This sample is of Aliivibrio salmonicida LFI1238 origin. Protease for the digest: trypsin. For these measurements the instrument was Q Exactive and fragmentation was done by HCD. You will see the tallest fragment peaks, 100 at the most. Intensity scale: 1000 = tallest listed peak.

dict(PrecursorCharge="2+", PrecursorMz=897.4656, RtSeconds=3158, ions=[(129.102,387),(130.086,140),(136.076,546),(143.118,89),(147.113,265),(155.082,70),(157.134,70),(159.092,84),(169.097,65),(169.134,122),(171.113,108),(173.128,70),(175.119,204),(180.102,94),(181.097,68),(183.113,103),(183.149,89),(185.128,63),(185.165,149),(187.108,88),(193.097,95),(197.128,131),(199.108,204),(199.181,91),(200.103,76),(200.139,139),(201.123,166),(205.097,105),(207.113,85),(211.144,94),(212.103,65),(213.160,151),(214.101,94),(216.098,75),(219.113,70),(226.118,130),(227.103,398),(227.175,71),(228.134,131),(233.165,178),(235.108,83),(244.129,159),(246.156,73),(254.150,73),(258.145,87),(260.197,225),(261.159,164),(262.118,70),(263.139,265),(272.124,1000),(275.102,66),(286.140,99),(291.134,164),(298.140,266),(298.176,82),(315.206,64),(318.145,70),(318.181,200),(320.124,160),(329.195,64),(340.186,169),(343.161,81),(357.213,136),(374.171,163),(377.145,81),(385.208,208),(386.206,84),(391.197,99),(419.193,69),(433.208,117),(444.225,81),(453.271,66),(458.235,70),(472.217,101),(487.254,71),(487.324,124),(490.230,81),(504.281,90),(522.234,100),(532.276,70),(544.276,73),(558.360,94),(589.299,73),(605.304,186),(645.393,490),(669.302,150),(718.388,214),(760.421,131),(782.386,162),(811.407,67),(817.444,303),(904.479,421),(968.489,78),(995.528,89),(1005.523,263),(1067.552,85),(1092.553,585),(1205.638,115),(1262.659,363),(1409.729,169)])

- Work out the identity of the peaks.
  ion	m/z
y1-H2O	129.102
y1-NH3	130.086
y1	147.113
a3	244.129
internal-GLS	258.145
y2	260.197
b3	272.124
internal-LFG	318.181
a4	357.213
b4	385.208
internal-SANI	386.206
y9-NH3++	444.225
y4	487.324
a5	504.281
b5	532.276
y5	558.360
b6	589.299
y6	645.393
y7	760.421
y8	817.444
y9	904.479
y10	1005.523
y11	1092.553
y12	1205.638
y13	1262.659
y14	1409.729

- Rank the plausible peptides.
  GDVLFGLSTSGN[Deamidated]SANILK
Confidence: confident, 99%

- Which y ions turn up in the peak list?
  y1, y2, y4, y5, y6, y7, y8, y9, y10, y11, y12, y13 and y14.